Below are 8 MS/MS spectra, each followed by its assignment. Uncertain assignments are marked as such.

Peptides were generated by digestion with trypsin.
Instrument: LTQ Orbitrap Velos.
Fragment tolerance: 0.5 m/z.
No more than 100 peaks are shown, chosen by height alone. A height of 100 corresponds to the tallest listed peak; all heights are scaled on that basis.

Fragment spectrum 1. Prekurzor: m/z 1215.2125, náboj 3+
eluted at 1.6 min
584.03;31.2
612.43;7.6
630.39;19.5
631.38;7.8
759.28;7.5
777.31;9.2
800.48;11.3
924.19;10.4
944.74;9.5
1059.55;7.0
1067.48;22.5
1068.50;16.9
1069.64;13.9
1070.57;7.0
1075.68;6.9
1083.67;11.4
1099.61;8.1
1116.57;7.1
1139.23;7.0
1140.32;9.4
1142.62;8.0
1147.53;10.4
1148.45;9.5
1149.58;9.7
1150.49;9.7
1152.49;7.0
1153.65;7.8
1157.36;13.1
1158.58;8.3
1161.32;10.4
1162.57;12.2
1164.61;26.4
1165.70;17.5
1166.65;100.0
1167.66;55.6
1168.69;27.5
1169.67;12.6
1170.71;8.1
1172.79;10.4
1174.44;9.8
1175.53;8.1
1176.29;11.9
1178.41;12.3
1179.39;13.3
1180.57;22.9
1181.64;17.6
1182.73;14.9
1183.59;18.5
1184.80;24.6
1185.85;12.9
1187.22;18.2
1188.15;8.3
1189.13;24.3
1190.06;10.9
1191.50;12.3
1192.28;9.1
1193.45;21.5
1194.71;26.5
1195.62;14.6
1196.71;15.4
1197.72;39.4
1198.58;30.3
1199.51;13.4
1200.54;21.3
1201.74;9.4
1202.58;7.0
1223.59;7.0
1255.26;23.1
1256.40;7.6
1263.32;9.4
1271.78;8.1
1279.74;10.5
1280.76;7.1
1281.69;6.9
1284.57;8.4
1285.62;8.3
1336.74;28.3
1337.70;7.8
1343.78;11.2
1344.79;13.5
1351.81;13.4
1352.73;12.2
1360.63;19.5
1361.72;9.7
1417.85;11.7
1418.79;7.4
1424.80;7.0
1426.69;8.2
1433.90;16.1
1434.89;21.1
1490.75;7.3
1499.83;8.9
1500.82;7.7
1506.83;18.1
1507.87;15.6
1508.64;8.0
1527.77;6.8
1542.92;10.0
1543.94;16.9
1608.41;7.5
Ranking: unidentified

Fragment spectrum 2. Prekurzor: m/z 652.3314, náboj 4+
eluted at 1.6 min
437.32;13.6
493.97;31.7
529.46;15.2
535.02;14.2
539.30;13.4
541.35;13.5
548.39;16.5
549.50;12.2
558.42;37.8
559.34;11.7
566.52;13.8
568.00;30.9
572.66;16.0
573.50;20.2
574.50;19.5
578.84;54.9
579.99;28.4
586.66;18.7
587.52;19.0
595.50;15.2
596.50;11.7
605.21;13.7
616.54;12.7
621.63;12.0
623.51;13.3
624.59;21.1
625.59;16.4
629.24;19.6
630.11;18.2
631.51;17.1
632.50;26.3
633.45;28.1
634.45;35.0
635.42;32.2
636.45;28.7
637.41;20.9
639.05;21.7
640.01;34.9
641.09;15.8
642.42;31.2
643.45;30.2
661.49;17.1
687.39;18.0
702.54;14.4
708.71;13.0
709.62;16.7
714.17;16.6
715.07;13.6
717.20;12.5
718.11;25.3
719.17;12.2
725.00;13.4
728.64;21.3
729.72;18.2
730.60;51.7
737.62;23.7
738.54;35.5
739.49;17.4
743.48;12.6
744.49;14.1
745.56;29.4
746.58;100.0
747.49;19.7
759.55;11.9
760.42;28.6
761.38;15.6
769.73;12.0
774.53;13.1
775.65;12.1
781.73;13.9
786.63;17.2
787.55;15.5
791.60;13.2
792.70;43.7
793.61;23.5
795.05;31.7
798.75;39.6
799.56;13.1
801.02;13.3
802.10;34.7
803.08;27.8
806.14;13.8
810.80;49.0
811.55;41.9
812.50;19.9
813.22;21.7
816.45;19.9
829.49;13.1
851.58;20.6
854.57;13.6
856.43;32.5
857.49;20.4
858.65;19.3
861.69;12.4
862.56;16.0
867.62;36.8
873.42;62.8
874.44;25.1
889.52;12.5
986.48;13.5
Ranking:
#1 VINDNFGIIEGLM(+15.99)TTVH(+15.99)ATTATQK (0.25)
Ions assigned:
| m/z | ion |
|---|---|
| 548.39 | y5 |
| 661.49 | y12^2 |
| 718.11 | y13^2 |
| 746.58 | y14^2 |
| 810.80 | y15^2 |
| 578.84 | y16^3 |
| 760.42 | b7 |
| 986.48 | b9 |
| 634.45 | b12-18^2 |
| 867.62 | y16^2 or b16^2 |
| 873.42 | y8 or b8 |
| 761.38 | b7 M+1 |

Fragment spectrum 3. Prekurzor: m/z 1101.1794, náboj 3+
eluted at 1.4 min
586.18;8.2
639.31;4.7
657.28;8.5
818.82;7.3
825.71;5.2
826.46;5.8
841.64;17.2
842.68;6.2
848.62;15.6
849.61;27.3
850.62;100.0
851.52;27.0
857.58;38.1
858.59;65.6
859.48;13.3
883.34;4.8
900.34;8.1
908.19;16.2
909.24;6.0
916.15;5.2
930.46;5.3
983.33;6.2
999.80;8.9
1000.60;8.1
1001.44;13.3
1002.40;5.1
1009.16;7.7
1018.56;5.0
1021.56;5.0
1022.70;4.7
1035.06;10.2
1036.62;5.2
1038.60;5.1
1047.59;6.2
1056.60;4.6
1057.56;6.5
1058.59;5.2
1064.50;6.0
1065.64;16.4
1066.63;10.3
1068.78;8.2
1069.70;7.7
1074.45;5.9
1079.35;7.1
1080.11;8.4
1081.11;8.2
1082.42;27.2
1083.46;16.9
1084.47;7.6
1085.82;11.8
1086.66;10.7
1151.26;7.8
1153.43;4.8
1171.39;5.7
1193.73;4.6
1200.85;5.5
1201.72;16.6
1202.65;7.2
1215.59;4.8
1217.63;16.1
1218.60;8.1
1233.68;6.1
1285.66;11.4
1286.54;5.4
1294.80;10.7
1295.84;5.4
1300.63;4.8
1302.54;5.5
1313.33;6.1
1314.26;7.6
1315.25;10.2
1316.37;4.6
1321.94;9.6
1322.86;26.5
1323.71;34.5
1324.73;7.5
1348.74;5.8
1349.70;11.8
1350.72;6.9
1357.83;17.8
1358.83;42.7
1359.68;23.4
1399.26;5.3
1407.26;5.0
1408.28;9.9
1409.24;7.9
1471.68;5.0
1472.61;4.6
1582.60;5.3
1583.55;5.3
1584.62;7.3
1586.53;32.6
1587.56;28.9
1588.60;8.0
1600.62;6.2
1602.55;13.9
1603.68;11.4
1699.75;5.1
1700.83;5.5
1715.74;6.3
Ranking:
#1 GDGEQVAGGETVANWDPHTM(+15.99)P(+15.99)VITEVAGYIR (0.25)
#2 GDGEQVAGGETVANWDP(+15.99)HTM(+15.99)PVITEVAGYIR (0.20)
#3 GDGEQVAGGETVANWDPH(+15.99)TM(+15.99)PVITEVAGYIR (0.15)
#4 GDGEQVAGGETVANWDP(+15.99)H(+15.99)TMPVITEVAGYIR (0.10)
Ions assigned, assuming the first:
| m/z | ion |
|---|---|
| 908.19 | y8 |
| 1021.56 | y9 |
| 1233.68 | y11 |
| 1715.74 | y15 |
| 858.59 | y15^2 |
| 1201.72 | y21^2 |
| 1294.80 | y23^2 |
| 1322.86 | y24^2 |
| 1358.83 | y25^2 |
| 1408.28 | y26^2 |
| 586.18 | b6 |
| 657.28 | b7 |
| 900.34 | b10 |
| 1001.44 | b11 |
| 1171.39 | b13 |
| 1471.68 | b15 |
| 1586.53 | b16 |
| 1035.06 | b20^2 |
| 1215.59 | y11-18 |
| 1349.70 | y25-18^2 |
| 983.33 | b11-18 |
| 1153.43 | b13-18 |
| 1285.66 | b14 or y23-18^2 |
| 909.24 | y8 M+1 |
| 1002.40 | b11 M+1 |
| 1472.61 | b15 M+1 |
| 1587.56 | b16 M+1 |

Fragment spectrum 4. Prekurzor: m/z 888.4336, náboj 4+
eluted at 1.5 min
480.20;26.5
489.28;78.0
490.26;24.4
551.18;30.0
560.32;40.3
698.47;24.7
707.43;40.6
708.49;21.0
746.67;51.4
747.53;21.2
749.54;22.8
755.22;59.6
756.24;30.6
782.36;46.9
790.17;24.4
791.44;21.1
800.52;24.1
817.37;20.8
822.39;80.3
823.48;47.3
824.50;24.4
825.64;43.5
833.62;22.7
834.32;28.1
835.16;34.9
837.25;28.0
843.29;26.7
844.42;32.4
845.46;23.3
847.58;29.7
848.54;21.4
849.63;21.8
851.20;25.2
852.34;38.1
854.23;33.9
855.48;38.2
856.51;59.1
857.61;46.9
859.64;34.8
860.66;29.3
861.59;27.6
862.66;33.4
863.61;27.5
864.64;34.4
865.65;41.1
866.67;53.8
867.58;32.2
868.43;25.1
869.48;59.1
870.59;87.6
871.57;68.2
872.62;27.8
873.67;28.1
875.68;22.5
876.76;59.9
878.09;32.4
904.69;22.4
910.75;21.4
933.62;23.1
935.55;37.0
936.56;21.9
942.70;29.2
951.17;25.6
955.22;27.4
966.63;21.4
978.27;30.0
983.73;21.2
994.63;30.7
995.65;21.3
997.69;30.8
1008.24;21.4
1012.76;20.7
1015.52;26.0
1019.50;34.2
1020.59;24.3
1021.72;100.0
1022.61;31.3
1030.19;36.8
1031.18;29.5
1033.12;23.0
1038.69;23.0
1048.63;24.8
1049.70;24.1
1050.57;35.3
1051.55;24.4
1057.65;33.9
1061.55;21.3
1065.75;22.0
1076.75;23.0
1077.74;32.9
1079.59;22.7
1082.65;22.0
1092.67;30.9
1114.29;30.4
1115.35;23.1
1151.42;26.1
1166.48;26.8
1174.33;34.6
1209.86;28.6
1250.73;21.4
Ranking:
#1 LIVLGGPAMNIGLGGGAASSM(+15.99)ASGQSDADLDFASVQR as its M+1 isotope (0.65)
#2 LIVLGGPAMNIGLGGGAASSM(+15.99)ASGQ(+0.98)SDADLDFASVQR (0.15)
Ions assigned, assuming the first:
| m/z | ion |
|---|---|
| 489.28 | y4 |
| 560.32 | y5 |
| 707.43 | y6 |
| 822.39 | y7 |
| 935.55 | y8 |
| 1050.57 | y9 |
| 951.17 | y18^2 |
| 994.63 | y19^2 |
| 1030.19 | y20^2 |
| 1065.75 | y21^2 |
| 966.63 | b10 |
| 1079.59 | b11 |
| 825.64 | b19^2 |
| 942.70 | b21^2 |
| 978.27 | b22^2 |
| 1021.72 | b23^2 |
| 1114.29 | b25^2 |
| 1250.73 | b28^2 |
| 490.26 | y4 M+1 |
| 708.49 | y6 M+1 |
| 823.48 | y7 M+1 |
| 936.56 | y8 M+1 |
| 1051.55 | y9 M+1 |

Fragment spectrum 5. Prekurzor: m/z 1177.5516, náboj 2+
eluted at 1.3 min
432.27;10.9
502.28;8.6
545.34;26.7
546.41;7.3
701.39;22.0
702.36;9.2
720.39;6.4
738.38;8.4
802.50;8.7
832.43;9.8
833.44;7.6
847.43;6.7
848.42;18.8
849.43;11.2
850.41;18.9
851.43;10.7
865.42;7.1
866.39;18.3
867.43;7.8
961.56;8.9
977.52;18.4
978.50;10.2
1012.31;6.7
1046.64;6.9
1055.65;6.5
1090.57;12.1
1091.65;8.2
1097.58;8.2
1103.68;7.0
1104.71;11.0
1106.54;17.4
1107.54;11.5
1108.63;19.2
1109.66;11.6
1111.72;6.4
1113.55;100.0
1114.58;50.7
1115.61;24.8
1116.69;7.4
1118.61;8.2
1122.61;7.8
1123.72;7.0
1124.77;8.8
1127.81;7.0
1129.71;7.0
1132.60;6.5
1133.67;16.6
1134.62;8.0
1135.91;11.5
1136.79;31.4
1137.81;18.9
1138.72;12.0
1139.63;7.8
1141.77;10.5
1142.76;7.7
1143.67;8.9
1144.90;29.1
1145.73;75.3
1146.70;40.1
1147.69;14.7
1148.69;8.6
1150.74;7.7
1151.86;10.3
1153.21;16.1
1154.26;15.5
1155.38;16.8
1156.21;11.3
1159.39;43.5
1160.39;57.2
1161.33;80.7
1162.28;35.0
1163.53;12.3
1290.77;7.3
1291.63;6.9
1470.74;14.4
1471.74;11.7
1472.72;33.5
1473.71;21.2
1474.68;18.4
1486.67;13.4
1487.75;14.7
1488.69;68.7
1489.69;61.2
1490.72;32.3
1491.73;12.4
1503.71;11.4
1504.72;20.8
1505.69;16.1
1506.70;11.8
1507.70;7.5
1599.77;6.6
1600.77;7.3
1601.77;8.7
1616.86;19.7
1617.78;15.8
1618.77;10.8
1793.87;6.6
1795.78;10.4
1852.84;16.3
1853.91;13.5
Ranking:
#1 M(+31.99)PSAVGYQPTLAEEM(+15.99)GVLQER (0.25)
#2 M(+31.99)PSAVGYQP(+15.99)TLAEEMGVLQER (0.10)
Ions assigned, assuming the first:
| m/z | ion |
|---|---|
| 432.27 | y3 |
| 545.34 | y4 |
| 701.39 | y6 |
| 977.52 | y8 |
| 1106.54 | y9 |
| 1290.77 | y11 |
| 1488.69 | y13 |
| 1616.86 | y14 |
| 738.38 | b7 |
| 866.39 | b8 |
| 1470.74 | y13-18 |
| 1599.77 | y14-17 |
| 720.39 | b7-18 |
| 848.42 | y7 or b8-18 |
| 546.41 | y4 M+1 |
| 702.36 | y6 M+1 |
| 867.43 | b8 M+1 |
| 978.50 | y8 M+1 |
| 1107.54 | y9 M+1 |
| 1291.63 | y11 M+1 |
| 1489.69 | y13 M+1 |
| 1600.77 | y14-17 M+1 |
| 1617.78 | y14 M+1 |

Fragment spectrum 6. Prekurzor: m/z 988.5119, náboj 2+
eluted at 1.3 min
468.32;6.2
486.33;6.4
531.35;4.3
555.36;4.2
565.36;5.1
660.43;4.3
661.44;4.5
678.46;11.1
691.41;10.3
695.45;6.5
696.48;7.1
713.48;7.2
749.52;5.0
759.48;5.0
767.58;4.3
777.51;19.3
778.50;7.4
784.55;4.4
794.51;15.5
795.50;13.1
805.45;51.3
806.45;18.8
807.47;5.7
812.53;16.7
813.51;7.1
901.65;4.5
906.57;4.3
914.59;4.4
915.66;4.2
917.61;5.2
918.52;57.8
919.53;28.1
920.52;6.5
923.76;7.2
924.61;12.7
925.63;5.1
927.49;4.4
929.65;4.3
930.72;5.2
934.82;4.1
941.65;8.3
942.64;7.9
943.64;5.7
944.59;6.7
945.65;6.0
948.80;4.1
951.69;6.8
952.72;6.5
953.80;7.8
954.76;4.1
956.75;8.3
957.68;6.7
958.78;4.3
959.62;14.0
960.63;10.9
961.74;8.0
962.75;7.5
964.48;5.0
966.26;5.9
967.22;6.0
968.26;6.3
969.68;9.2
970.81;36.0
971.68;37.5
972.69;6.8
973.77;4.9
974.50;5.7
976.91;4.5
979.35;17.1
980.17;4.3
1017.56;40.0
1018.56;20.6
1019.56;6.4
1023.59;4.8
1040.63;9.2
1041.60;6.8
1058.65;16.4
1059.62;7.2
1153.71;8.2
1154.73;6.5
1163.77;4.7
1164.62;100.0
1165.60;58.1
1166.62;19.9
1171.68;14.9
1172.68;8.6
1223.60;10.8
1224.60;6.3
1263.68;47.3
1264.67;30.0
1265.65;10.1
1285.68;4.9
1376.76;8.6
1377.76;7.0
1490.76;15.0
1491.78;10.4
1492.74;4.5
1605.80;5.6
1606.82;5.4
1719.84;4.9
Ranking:
#1 EKLDNLVFVINC(+57.02)NLQ(+0.98)R (0.60)
#2 EKLDNLVFVINC(+57.02)N(+0.98)LQR (0.35)
Ions assigned, assuming the first:
| m/z | ion |
|---|---|
| 531.35 | y4 |
| 691.41 | y5 |
| 805.45 | y6 |
| 918.52 | y7 |
| 1017.56 | y8 |
| 1164.62 | y9 |
| 1263.68 | y10 |
| 1376.76 | y11 |
| 1490.76 | y12 |
| 1605.80 | y13 |
| 486.33 | b4 |
| 713.48 | b6 |
| 812.53 | b7 |
| 959.62 | b8 |
| 1058.65 | b9 |
| 1171.68 | b10 |
| 1285.68 | b11 |
| 468.32 | b4-18 |
| 695.45 | b6-18 |
| 696.48 | b6-17 |
| 794.51 | b7-18 |
| 941.65 | b8-18 |
| 1040.63 | b9-18 |
| 1153.71 | b10-18 |
| 784.55 | a7 |
| 979.35 | parent-18^2 |
| 806.45 | y6 M+1 |
| 813.51 | b7 M+1 |
| 919.53 | y7 M+1 |
| 960.63 | b8 M+1 |
| 1018.56 | y8 M+1 |
| 1059.62 | b9 M+1 |
| 1165.60 | y9 M+1 |
| 1172.68 | b10 M+1 |
| 1264.67 | y10 M+1 |
| 1377.76 | y11 M+1 |
| 1491.78 | y12 M+1 |
| 1606.82 | y13 M+1 |

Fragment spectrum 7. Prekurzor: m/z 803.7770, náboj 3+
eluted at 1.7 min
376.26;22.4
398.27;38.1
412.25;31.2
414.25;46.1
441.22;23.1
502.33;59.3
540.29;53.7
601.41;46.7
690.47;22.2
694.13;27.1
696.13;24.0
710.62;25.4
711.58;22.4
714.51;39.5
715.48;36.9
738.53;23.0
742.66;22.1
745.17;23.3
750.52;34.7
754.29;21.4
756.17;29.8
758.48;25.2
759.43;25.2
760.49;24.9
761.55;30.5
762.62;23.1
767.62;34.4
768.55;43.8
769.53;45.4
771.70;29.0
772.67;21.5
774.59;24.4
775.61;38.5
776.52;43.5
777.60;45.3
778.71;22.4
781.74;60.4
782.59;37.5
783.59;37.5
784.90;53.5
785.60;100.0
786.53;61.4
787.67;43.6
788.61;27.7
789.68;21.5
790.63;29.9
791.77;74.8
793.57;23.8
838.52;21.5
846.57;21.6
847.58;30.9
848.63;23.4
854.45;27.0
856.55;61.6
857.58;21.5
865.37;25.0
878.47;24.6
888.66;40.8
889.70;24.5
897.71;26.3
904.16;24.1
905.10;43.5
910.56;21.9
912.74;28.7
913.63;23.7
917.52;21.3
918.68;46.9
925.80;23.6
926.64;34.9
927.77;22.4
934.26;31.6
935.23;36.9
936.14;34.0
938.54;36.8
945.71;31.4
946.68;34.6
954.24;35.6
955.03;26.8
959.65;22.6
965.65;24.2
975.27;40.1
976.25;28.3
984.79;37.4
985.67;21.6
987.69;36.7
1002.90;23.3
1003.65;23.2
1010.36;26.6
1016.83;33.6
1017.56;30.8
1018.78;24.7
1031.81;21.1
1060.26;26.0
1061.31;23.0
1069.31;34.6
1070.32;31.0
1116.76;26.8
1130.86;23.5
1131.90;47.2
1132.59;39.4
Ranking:
#1 AAQGIVP(+15.99)KPLDATQM(+15.99)AALVELLK (0.35)
#2 AAQGIVP(+15.99)KP(+15.99)LDATQMAALVELLK (0.25)
#3 AAQGIVPKP(+15.99)LDATQM(+15.99)AALVELLK (0.10)
Ions assigned, assuming the first:
| m/z | ion |
|---|---|
| 502.33 | y4 |
| 601.41 | y5 |
| 714.51 | y6 |
| 785.60 | y7 |
| 856.55 | y8 |
| 1003.65 | y9 |
| 441.22 | b5 |
| 540.29 | b6 |
| 878.47 | b9 |
| 777.60 | b15^2 |
| 905.10 | b18^2 |
| 838.52 | y8-18 |
| 786.53 | y7 M+1 |
| 857.58 | y8 M+1 |

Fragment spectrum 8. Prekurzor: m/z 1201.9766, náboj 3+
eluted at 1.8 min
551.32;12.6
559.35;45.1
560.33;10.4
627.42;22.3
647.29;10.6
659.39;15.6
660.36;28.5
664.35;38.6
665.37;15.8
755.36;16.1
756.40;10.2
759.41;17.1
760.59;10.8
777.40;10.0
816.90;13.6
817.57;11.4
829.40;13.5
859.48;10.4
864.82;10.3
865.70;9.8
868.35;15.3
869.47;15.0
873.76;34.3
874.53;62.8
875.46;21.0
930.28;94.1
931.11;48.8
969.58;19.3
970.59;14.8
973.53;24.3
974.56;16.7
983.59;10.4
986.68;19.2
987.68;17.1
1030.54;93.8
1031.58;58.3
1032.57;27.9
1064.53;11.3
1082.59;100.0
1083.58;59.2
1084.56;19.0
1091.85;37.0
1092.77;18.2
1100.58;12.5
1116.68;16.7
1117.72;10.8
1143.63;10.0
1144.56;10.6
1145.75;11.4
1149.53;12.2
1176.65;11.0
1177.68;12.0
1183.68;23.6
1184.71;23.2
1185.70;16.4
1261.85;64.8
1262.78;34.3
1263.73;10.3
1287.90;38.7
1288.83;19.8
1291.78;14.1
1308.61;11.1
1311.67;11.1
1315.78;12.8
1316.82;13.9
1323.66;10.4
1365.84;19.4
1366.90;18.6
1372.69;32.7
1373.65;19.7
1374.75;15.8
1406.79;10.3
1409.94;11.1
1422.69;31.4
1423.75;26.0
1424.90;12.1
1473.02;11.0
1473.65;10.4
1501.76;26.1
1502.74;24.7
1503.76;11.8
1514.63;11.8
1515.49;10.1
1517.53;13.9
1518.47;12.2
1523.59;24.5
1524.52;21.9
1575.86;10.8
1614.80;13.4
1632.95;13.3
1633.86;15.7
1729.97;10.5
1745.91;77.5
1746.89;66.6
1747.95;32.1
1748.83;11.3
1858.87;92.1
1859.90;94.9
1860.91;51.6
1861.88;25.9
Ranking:
#1 ITLQN(+0.98)GKLNVPENPIIPFIEGDGIGVDVTPAMLK (0.70)
#2 ITLQ(+0.98)NGKLNVPENPIIPFIEGDGIGVDVTPAMLK (0.10)
#3 ITLQNGKLN(+0.98)VPENPIIPFIEGDGIGVDVTPAMLK (0.10)
Ions assigned, assuming the first:
| m/z | ion |
|---|---|
| 559.35 | y5 |
| 660.36 | y6 |
| 759.41 | y7 |
| 874.53 | y8 |
| 973.53 | y9 |
| 1030.54 | y10 |
| 1143.63 | y11 |
| 1315.78 | y13 |
| 1372.69 | y14 |
| 1501.76 | y15 |
| 1614.80 | y16 |
| 1858.87 | y18 |
| 930.28 | y18^2 |
| 1091.85 | y21^2 |
| 1261.85 | y24^2 |
| 1311.67 | y25^2 |
| 1517.53 | y29^2 |
| 983.59 | b9 |
| 1082.59 | b10 |
| 1308.61 | b12 |
| 1422.69 | b13 |
| 1632.95 | b15 |
| 816.90 | b15^2 |
| 873.76 | b16^2 |
| 1116.68 | b20^2 |
| 1287.90 | b24^2 |
| 1365.84 | b26^2 |
| 1473.02 | b28^2 |
| 1523.59 | b29^2 |
| 986.68 | y19^2 or b18-18^2 |
| 1745.91 | y33^2 or b16 |
| 560.33 | y5 M+1 |
| 875.46 | y8 M+1 |
| 974.56 | y9 M+1 |
| 1031.58 | y10 M+1 |
| 1083.58 | b10 M+1 |
| 1373.65 | y14 M+1 |
| 1423.75 | b13 M+1 |
| 1633.86 | b15 M+1 |
| 1859.90 | y18 M+1 |